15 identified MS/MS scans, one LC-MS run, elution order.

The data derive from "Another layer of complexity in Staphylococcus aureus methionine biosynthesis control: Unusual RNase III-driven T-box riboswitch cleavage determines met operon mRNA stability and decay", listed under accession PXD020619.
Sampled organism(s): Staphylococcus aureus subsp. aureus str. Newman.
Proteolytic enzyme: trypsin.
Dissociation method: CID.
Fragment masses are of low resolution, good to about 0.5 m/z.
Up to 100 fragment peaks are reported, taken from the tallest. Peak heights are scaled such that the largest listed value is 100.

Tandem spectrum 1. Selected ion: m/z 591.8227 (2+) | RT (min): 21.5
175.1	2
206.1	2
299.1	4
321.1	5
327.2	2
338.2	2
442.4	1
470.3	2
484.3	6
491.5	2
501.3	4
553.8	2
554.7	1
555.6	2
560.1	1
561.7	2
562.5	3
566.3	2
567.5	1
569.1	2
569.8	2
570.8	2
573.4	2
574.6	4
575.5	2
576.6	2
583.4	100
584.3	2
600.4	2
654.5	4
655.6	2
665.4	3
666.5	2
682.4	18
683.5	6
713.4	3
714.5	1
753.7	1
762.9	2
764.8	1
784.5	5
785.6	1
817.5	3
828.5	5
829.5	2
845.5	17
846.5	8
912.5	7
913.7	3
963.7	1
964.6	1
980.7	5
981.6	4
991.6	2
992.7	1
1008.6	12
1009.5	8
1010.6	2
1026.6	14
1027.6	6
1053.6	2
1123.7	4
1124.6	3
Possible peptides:
- RNQALVYYR (firm, 99%)
Fragment annotation: y1 (175.1), y3 (501.3), y4 (600.4), y5 (713.4), y6 (784.5), y7 (912.5), y8 (1026.6), b4 (470.3), b6 (682.4), b7 (845.5), b8 (1008.6), y2-NH3 (321.1), y3-NH3 (484.3), b6-NH3 (665.4), b7-NH3 (828.5), b8-NH3 (991.6), a6 (654.5), a7 (817.5), a8 (980.7), b6-NH3 isotope (666.5), b6 isotope (683.5), y5 isotope (714.5), y6 isotope (785.6), b7-NH3 isotope (829.5), b7 isotope (846.5), y7 isotope (913.7), b8-NH3 isotope (992.7), y8 isotope (1027.6)

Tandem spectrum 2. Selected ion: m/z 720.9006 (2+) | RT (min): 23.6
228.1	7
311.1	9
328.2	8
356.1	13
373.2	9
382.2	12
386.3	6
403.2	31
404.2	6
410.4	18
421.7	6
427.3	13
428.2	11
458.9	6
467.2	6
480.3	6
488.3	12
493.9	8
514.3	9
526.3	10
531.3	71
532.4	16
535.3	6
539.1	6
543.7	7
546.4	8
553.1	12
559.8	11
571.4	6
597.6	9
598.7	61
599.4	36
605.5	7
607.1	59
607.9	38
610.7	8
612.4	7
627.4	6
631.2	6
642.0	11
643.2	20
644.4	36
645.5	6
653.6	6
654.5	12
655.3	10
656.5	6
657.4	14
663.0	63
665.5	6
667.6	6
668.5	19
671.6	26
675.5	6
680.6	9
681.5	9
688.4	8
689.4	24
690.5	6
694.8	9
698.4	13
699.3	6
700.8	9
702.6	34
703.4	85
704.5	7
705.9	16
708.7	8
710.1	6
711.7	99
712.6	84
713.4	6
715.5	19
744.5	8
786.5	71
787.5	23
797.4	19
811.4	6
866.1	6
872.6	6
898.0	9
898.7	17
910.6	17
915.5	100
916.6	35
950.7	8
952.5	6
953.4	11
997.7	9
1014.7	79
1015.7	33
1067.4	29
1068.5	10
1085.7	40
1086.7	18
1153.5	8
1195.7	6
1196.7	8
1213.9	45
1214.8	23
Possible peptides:
- VQQAVEAAIKNNR (firm, 99%)
Fragment annotation: y3 (403.2), y4 (531.3), y5 (644.4), y6 (715.5), y7 (786.5), y8 (915.5), y9 (1014.7), y10 (1085.7), y11 (1213.9), y12²⁺ (671.6), b2 (228.1), b3 (356.1), b4 (427.3), b5 (526.3), b8 (797.4), b9 (910.6), y3-NH3 (386.3), y4-NH3 (514.3), y11-H2O (1195.7), y11-NH3 (1196.7), a3 (328.2), precursor-H2O²⁺ (711.7), y3 isotope (404.2), y4 isotope (532.4), y5 isotope (645.5), y7 isotope (787.5), y8 isotope (916.6), y9 isotope (1015.7), y10 isotope (1086.7), y11 isotope (1214.8)

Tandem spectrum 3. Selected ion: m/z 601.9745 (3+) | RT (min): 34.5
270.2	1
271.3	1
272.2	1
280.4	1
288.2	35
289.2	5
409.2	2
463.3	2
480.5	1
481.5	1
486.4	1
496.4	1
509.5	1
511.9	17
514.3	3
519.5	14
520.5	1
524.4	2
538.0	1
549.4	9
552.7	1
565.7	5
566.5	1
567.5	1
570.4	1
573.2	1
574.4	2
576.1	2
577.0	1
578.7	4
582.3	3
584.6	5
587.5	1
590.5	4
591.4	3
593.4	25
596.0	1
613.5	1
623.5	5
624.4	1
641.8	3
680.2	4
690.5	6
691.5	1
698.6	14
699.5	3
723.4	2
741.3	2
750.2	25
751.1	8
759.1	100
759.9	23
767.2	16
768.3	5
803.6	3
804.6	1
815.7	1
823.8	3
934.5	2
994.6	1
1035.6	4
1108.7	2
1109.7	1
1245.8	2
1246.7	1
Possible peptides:
- ASLHNEDLIHDRDIR (firm, 99%)
Fragment annotation: y2 (288.2), y8²⁺ (519.5), y11²⁺ (698.6), y12³⁺ (511.9), y13²⁺ (823.8), y13³⁺ (549.4), b10²⁺ (565.7), b11²⁺ (623.5), b13²⁺ (759.1), b13-H2O²⁺ (750.2), b7 or y12²⁺ (767.2)

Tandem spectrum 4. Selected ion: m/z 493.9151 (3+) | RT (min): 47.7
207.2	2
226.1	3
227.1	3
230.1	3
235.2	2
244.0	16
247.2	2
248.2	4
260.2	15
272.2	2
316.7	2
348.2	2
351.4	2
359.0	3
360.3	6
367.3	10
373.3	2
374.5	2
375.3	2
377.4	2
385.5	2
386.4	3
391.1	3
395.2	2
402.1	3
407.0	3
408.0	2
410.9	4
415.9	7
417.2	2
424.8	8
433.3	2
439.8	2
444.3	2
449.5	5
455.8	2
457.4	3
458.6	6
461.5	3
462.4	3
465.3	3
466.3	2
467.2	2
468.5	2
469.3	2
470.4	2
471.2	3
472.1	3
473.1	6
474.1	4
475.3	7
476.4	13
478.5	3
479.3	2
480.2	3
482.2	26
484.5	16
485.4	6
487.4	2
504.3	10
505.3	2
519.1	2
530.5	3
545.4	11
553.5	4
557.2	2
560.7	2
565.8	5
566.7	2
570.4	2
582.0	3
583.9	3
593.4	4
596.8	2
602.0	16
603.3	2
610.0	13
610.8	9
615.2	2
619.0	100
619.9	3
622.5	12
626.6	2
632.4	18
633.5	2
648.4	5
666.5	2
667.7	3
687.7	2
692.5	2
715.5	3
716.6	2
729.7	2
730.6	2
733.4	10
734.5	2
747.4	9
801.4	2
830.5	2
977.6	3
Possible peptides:
- DQFKEVTQEDLK (firm, 99%)
Fragment annotation: y2 (260.2), y4 (504.3), y5 (632.4), y6 (733.4), y6²⁺ (367.3), y9²⁺ (545.4), y10²⁺ (619.0), b2 (244.0), b3 (391.1), b5 (648.4), b6 (747.4), b7²⁺ (424.8), y10-H2O²⁺ (610.0), b2-H2O (226.1), b2-NH3 (227.1), b7-H2O (830.5), b10-H2O²⁺ (602.0), y4 isotope (505.3), y5 isotope (633.5), y6 isotope (734.5)

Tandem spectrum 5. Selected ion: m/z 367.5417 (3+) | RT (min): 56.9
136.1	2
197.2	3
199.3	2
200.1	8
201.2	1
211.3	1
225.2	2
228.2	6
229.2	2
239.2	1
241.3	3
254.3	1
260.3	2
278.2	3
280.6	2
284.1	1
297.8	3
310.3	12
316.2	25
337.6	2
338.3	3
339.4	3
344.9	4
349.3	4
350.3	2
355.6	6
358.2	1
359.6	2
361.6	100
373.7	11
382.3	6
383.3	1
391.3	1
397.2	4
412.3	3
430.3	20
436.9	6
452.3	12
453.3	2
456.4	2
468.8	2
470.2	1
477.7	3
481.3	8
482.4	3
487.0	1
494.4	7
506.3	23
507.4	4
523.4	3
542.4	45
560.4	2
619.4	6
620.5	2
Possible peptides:
- QLLDAYHIK (firm, 99%)
Fragment annotation: y3 (397.2), y4²⁺ (280.6), y5²⁺ (316.2), y6²⁺ (373.7), y7²⁺ (430.3), b2-NH3 (225.2), b4-H2O (452.3), precursor-H2O³⁺ (361.6), b4-H2O isotope (453.3)

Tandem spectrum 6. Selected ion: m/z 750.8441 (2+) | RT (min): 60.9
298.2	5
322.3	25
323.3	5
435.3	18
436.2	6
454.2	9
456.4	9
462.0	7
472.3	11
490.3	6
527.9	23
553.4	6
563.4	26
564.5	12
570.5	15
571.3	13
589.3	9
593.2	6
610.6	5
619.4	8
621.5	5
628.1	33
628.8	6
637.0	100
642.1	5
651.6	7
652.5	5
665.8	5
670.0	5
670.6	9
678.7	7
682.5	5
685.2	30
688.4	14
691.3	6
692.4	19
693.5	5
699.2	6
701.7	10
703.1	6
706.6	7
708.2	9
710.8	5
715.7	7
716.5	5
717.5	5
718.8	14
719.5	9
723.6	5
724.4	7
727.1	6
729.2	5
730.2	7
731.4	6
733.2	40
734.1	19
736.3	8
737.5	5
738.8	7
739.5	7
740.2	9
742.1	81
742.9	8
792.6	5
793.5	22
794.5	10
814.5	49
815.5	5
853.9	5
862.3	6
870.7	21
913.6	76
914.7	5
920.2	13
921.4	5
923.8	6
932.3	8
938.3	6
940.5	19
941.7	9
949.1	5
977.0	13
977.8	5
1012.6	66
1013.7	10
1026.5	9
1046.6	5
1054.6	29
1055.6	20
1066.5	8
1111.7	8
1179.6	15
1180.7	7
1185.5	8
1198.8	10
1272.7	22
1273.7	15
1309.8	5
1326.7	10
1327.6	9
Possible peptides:
- VESMNM(ox)TEQIFR (firm, 99%)
Fragment annotation: y2 (322.3), y3 (435.3), y4 (563.4), y5 (692.4), y6 (793.5), y7 (940.5), y8 (1054.6), y8²⁺ (527.9), y9 (1185.5), y10 (1272.7), y10²⁺ (637.0), y11²⁺ (701.7), b6 (708.2), b8 (938.3), b9 (1066.5), b10 (1179.6), b11 (1326.7), y10-H2O²⁺ (628.1), b3-H2O (298.2), b6-NH3 (691.3), precursor-H2O²⁺ (742.1), y3 isotope (436.2), y4 isotope (564.5), y5 isotope (693.5), y6 isotope (794.5), y7 isotope (941.7), y8 isotope (1055.6), b10 isotope (1180.7), y10 isotope (1273.7), b11 isotope (1327.6)

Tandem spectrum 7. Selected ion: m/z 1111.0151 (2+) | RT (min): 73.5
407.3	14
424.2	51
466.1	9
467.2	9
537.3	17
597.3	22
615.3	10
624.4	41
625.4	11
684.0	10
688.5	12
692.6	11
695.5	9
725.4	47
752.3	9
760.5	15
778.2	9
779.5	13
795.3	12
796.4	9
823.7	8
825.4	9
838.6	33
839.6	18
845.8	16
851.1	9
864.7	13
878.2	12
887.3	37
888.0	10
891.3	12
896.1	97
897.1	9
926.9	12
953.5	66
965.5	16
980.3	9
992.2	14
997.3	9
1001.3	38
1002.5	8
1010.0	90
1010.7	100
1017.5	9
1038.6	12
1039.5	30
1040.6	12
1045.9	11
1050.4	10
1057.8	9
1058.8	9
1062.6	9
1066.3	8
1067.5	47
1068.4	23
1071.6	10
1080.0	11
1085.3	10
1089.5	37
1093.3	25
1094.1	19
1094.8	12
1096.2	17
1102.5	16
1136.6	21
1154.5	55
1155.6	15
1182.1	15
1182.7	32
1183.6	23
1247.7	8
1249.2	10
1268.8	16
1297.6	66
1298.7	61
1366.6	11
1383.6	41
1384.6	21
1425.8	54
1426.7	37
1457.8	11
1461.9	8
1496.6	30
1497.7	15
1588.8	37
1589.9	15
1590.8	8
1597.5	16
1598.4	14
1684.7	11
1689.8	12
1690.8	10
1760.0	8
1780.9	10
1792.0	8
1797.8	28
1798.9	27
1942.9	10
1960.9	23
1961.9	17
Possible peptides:
- SDIDTTYKDDNDITSIYNK (firm, 99%)
Fragment annotation: y3 (424.2), y4 (537.3), y5 (624.4), y6 (725.4), y7 (838.6), y8 (953.5), y9 (1067.5), y10 (1182.7), y11 (1297.6), y12 (1425.8), y13 (1588.8), y14 (1689.8), y15²⁺ (896.1), y17²⁺ (1010.0), b7 (796.4), b9 (1039.5), b10 (1154.5), b12 (1383.6), b13 (1496.6), b15 (1684.7), b16 (1797.8), b17 (1960.9), b6-H2O (615.3), b10-H2O (1136.6), b12-NH3 (1366.6), b17-H2O (1942.9), y5 isotope (625.4), y7 isotope (839.6), b9 isotope (1040.6), y9 isotope (1068.4), b10 isotope (1155.6), y10 isotope (1183.6), y11 isotope (1298.7), b12 isotope (1384.6), y12 isotope (1426.7), b13 isotope (1497.7), y13 isotope (1589.9), y14 isotope (1690.8), b16 isotope (1798.9), b17 isotope (1961.9)

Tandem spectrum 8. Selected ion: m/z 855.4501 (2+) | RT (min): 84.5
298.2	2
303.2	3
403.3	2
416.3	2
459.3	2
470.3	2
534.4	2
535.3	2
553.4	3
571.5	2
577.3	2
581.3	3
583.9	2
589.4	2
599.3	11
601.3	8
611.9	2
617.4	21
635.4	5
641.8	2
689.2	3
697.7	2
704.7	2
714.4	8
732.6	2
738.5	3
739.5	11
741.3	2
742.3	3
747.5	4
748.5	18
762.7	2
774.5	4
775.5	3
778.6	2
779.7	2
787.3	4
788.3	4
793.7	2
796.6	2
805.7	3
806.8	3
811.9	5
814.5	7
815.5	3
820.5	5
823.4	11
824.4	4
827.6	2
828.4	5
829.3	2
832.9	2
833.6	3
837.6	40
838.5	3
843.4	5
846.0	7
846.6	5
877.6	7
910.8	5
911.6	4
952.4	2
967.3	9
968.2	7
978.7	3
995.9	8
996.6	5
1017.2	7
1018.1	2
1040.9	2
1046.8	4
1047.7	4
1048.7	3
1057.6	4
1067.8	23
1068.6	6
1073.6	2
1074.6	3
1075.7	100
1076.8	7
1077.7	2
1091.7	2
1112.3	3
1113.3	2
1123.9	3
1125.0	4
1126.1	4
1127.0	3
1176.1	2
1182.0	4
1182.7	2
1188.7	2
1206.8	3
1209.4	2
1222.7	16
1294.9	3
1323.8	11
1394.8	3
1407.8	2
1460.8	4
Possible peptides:
- TLTATM(ox)PTYLNALAGR (firm, 99%)
Fragment annotation: y3 (303.2), y4 (416.3), y6 (601.3), y8 (877.6), y10 (1075.7), y11 (1222.7), y11²⁺ (611.9), y12 (1323.8), y13 (1394.8), y14²⁺ (748.5), b6 (635.4), b7 (732.6), b8 (833.6), b9 (996.6), b13 (1407.8), y10-H2O (1057.6), y14-H2O²⁺ (739.5), b3-H2O (298.2), b6-H2O (617.4), b10-H2O (1091.7), b14-H2O (1460.8), b7-H2O or y7 (714.4), y10 isotope (1076.8)

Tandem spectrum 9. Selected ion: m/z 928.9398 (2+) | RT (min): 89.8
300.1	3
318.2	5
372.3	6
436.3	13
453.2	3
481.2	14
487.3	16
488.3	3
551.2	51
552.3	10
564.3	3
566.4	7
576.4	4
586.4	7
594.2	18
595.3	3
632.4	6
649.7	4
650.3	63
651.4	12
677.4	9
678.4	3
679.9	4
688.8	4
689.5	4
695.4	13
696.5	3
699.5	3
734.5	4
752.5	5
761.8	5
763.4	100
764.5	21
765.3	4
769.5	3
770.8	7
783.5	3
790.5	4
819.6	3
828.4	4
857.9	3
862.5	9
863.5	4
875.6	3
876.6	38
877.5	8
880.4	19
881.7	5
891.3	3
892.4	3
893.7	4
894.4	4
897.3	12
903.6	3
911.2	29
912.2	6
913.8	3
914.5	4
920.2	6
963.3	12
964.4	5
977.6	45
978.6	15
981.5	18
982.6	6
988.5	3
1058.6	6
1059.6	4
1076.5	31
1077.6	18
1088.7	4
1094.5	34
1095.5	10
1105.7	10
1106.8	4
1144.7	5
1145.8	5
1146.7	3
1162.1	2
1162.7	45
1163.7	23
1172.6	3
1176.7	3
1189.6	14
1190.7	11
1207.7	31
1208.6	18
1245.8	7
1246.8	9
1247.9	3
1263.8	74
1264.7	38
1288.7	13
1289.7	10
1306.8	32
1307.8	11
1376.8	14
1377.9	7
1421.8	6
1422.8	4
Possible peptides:
- DSDYITGQTIIVDGGM(ox)R (firm, 99%)
Fragment annotation: y4 (436.3), y5 (551.2), y6 (650.3), y7 (763.4), y8 (876.6), y9 (977.6), y10 (1105.7), y11 (1162.7), y12 (1263.8), y13 (1376.8), b3 (318.2), b4 (481.2), b5 (594.2), b6 (695.4), b7 (752.5), b8 (880.4), b9 (981.5), b10 (1094.5), b11 (1207.7), b12 (1306.8), b13 (1421.8), y11-H2O (1144.7), b3-H2O (300.1), b5-H2O (576.4), b6-H2O (677.4), b7-H2O (734.5), b10-H2O (1076.5), b11-H2O (1189.6), b12-H2O (1288.7), a4 (453.2), a5 (566.4), y16-H2O²⁺ or b8-H2O (862.5), y5 isotope (552.3), b5 isotope (595.3), y6 isotope (651.4), b6-H2O isotope (678.4), b6 isotope (696.5), y7 isotope (764.5), y8 isotope (877.5), y9 isotope (978.6), b9 isotope (982.6), b10 isotope (1095.5), y10 isotope (1106.8), y11 isotope (1163.7), b11-H2O isotope (1190.7), b11 isotope (1208.6), y12 isotope (1264.7), b12-H2O isotope (1289.7), b12 isotope (1307.8), y13 isotope (1377.9), b13 isotope (1422.8)

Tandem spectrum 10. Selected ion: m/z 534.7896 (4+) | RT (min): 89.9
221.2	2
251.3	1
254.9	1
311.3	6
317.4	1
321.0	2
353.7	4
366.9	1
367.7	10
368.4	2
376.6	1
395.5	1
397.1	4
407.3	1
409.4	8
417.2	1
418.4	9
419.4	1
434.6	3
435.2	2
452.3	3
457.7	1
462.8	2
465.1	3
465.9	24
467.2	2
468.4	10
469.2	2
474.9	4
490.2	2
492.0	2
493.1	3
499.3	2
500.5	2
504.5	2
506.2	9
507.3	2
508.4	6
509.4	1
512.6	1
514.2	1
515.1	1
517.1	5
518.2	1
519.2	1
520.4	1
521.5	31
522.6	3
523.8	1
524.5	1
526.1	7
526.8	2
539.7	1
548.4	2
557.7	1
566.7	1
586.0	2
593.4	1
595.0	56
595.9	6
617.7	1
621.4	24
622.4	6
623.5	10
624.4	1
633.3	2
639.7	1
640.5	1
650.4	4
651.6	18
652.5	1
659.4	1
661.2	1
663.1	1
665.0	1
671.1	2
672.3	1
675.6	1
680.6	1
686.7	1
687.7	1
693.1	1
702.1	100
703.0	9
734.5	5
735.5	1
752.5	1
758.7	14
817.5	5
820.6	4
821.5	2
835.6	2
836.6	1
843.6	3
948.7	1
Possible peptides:
- HIPC(cam)LITIFGATGDLSHRK (firm, 99%)
Fragment annotation: y9²⁺ (493.1), y10²⁺ (521.5), y11²⁺ (595.0), y12²⁺ (651.6), y13²⁺ (702.1), y13³⁺ (468.4), y14²⁺ (758.7), y14³⁺ (506.2), b4 (508.4), b5 (621.4), b5²⁺ (311.3), b6 (734.5), b6²⁺ (367.7), b7 (835.6), b7²⁺ (418.4), b8²⁺ (474.9), b9²⁺ (548.4), b7-H2O (817.5), b7-H2O²⁺ (409.4), b8-H2O²⁺ (465.9), y5-NH3 or y17-H2O³⁺ (623.5), b4 isotope (509.4), b6 isotope (735.5), b7 isotope (836.6)

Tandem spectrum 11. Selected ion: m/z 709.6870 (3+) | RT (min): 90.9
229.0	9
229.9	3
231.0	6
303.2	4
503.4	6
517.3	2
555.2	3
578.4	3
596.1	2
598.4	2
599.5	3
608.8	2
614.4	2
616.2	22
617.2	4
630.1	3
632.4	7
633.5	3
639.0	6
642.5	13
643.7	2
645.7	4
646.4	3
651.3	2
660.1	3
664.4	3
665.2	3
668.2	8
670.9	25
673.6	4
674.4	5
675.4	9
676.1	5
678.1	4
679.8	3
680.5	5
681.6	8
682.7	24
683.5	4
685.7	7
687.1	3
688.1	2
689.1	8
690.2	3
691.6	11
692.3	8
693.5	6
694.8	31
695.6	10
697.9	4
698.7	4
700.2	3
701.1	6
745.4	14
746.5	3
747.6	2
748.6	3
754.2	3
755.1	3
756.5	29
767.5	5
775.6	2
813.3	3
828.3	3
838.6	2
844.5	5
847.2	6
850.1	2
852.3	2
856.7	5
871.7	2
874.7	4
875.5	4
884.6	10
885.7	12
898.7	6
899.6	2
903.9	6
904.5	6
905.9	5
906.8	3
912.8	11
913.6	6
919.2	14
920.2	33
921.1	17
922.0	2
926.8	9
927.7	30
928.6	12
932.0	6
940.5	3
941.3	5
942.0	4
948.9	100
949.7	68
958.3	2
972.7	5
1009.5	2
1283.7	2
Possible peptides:
- VQC(cam)EVPQENAGAVIESLGAR (good, 90%)
Fragment annotation: y3 (303.2), y5 (503.4), y6 (632.4), y7 (745.4), y8 (844.5), y10 (972.7), y15²⁺ (756.5), b4 (517.3), b5 (616.2), b12 (1283.7), b12²⁺ (642.5), b13²⁺ (691.6), b17²⁺ (912.8), y2-NH3 (229.0), b5 isotope (617.2), y6 isotope (633.5), y7 isotope (746.5)

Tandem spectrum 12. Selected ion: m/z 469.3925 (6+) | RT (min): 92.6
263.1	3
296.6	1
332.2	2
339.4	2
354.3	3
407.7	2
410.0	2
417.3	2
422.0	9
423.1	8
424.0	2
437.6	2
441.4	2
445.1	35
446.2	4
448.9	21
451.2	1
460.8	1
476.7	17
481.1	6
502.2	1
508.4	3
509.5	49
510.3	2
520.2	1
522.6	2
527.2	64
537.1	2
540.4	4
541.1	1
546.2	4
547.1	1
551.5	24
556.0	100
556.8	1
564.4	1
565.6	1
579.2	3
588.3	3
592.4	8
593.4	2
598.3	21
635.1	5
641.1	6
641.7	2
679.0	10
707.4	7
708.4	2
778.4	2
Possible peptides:
- LPYAFDALEPHFDKETMEIHHDR (good, 90%)
Fragment annotation: y14³⁺ (598.3), y16³⁺ (679.0), b4 (445.1), b5 (592.4), b6 (707.4), b7 (778.4), b4 isotope (446.2), b5 isotope (593.4), b6 isotope (708.4)

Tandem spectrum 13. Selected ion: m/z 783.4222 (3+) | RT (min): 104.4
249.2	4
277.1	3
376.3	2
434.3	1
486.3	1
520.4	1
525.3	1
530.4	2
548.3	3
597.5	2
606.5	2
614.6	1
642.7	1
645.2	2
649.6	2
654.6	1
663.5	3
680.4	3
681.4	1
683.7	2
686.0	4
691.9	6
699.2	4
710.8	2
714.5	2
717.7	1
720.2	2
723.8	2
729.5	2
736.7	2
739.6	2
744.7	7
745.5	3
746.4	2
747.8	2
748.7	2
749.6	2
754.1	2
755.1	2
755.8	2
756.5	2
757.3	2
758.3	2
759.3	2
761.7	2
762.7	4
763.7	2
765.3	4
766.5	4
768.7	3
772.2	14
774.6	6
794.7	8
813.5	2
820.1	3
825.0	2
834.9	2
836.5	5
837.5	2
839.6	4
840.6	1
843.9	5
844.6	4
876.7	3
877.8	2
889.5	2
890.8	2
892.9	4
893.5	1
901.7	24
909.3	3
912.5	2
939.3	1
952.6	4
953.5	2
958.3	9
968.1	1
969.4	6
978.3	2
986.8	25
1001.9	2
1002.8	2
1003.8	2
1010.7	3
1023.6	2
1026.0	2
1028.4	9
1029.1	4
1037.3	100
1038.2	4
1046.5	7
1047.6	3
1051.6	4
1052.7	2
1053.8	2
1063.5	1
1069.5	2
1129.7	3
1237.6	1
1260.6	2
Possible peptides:
- NPSILASENGKDVAIEIYSLSK (good, 90%)
Fragment annotation: y7 (839.6), y8 (952.6), y9 (1023.6), b13²⁺ (663.5), b16²⁺ (820.1), b18²⁺ (958.3), y7 isotope (840.6), y8 isotope (953.5)

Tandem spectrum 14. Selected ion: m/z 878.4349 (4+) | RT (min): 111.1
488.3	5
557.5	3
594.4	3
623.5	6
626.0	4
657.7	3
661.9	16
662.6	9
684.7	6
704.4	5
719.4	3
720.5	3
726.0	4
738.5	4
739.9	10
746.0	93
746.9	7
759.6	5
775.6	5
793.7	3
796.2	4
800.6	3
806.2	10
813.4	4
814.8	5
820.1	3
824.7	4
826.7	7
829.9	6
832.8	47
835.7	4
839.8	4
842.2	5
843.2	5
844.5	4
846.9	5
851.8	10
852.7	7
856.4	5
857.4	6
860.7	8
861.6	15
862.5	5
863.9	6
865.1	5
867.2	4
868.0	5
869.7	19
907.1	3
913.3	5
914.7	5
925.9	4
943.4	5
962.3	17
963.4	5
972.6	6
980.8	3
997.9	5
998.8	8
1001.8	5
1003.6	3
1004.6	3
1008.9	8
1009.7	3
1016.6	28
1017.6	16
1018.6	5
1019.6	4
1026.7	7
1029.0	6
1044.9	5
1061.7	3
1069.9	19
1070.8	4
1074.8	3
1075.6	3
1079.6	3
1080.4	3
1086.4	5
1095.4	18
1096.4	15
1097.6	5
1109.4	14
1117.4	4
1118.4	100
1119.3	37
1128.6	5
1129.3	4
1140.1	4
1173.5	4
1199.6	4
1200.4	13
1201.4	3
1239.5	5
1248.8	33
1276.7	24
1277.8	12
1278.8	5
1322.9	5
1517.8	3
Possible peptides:
- KFYALDMFPYPSGAGLHVGHPEGYTATDIISR (firm, 99%)
Fragment annotation: y4 (488.3), y6 (704.4), y7 (775.6), y12²⁺ (661.9), y18²⁺ (962.3), y21²⁺ (1069.9), y22²⁺ (1118.4), y22³⁺ (746.0), y24³⁺ (832.8), b5 (623.5), b6 (738.5), b7 (869.7), b8 (1016.6), b10 (1276.7), b13 (1517.8), b22³⁺ (806.2), b28³⁺ (1008.9), y22-H2O³⁺ (739.9), b6-H2O (720.5), b20²⁺ or b9-H2O (1095.4), y22-H2O²⁺ or y22-NH3²⁺ (1109.4), b8 isotope (1017.6), b10 isotope (1277.8)

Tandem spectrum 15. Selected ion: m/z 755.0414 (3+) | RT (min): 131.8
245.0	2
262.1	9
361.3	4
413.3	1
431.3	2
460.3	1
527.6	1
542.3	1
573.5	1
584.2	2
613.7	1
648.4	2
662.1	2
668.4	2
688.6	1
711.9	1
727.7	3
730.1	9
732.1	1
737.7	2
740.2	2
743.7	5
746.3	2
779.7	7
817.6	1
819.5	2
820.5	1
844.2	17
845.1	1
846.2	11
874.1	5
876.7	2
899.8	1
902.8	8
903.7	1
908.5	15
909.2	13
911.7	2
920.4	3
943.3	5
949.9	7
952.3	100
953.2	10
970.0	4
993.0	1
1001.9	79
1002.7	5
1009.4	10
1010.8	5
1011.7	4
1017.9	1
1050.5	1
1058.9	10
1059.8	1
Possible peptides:
- FNVSEEVYEIFQNTM(ox)LKR (firm, 99%)
Fragment annotation: y10²⁺ (648.4), y11²⁺ (730.1), y12²⁺ (779.7), y13²⁺ (844.2), y14²⁺ (908.5), y15²⁺ (952.3), y16²⁺ (1001.9), y17²⁺ (1058.9), b2 (262.1), b3 (361.3), b12²⁺ (743.7)